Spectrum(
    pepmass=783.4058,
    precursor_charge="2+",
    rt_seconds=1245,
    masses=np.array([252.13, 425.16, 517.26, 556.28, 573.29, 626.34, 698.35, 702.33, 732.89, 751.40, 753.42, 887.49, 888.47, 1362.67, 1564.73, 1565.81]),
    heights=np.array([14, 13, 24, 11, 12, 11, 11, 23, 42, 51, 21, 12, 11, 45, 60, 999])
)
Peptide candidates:
1. SLDKEEIPEALHGK (85%)
Calculated monoisotopic mass: 1564.8097 Da
Explained intensity: 83%
Cleavages seen: 4 of 13
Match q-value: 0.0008
Observed mass: 1564.797 Da
Residues the ladder does not order: S1-E5, P8-H12, G13-K14
Identified fragments:
573.29,b5
702.33,b6
751.40,y7
1362.67,b12
1565.81,precursor

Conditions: Protease for the digest: trypsin.